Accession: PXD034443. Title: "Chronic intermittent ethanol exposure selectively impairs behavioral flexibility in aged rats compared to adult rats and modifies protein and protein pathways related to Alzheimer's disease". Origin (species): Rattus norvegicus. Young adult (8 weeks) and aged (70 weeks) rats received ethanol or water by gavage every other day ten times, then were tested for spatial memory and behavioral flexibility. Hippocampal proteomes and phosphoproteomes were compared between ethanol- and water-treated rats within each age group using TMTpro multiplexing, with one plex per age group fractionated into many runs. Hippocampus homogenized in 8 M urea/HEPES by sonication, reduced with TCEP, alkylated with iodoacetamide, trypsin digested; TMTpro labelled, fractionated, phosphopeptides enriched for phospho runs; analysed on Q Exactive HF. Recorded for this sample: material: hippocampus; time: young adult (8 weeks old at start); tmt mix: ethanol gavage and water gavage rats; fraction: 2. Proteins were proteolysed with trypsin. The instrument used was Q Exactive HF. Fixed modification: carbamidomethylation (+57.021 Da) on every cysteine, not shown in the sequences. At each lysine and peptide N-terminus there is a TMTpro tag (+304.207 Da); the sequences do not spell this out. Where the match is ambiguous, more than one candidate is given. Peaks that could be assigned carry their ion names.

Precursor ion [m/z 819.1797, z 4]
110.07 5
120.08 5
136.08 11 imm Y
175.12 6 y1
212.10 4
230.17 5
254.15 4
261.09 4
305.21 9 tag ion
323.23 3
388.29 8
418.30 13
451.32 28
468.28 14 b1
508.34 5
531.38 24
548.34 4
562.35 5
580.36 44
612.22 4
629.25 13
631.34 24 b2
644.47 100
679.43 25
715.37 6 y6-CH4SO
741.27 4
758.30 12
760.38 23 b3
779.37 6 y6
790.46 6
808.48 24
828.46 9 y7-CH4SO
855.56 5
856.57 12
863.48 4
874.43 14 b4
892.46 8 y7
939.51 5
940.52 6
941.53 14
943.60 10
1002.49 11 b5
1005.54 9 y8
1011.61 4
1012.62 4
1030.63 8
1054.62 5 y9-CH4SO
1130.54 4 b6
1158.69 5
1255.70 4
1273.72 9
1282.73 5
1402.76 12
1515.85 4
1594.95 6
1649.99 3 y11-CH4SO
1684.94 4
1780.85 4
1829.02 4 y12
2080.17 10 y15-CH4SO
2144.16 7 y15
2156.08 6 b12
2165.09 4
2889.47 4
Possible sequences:
#1 YYENQQSDLDKYIILM(ox)TLQDR [confident]
Modifications: oxidation on M16; Theoretical neutral mass: 3272.6884 Da; Explained intensity: 28%; Backbone bonds with an ion: 12 of 20; Order not shown by the fragments: S7-L9, D10-Y12, M16-D20
Apparently also in the isolation window: ILLPNSSQDELMEVEK, 3+, precursor 818.45. Ions: y1 451.32, b2 531.38, y2 580.36, b3 644.47, y3 679.43, y4 808.48, b5 855.56, y5 939.51